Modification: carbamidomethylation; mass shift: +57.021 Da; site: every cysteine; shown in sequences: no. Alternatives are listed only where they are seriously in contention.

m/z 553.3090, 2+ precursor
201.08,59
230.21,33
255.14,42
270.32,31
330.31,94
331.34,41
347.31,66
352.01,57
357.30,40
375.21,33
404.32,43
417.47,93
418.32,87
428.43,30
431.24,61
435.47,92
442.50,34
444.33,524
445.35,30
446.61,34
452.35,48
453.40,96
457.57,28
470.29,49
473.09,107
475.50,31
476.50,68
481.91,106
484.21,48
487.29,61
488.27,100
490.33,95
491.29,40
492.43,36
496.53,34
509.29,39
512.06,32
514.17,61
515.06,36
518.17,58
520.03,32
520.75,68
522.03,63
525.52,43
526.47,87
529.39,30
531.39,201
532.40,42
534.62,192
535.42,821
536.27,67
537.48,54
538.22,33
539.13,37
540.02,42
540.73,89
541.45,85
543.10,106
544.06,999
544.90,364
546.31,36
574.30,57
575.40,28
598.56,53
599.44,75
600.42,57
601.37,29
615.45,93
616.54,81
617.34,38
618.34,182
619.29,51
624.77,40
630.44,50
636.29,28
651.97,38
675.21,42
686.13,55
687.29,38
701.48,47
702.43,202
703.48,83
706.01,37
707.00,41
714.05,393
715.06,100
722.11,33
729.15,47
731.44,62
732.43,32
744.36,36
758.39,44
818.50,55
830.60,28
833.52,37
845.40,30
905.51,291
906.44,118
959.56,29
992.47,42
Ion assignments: {"201.08": "b_2", "375.21": "b_4", "444.33": "y_8-18^2", "453.40": "y_8^2", "470.29": "b_5-18", "488.27": "b_5", "490.33": "y_4", "491.29": "y_4 13C", "544.06": "p-18^2", "618.34": "y_5", "619.29": "y_5 13C", "731.44": "y_6", "732.43": "y_6 13C", "818.50": "y_7", "830.60": "b_8", "905.51": "y_8", "906.44": "y_8 13C", "959.56": "b_9", "992.47": "y_9"}
Suggested sequence: LSSSIQTIEK, high, 99%
Calculated monoisotopic mass: 1104.6027 Da; Mass error: +0.7 ppm; Explained intensity: 32%; Bonds covered: 8 of 9; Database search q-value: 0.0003; Measured neutral mass: 1104.603 Da

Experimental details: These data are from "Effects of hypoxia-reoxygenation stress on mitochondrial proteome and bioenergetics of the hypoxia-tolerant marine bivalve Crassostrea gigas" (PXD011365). Sample origin: Magallana gigas. Sample details: material: gill mitochondria; extract: phosphoprotein-enriched mitochondrial proteins. The protein sample was treated with trypsin for digestion. Acquired with CID fragmentation. Low-resolution MS/MS; allow 0.5 m/z on fragment masses.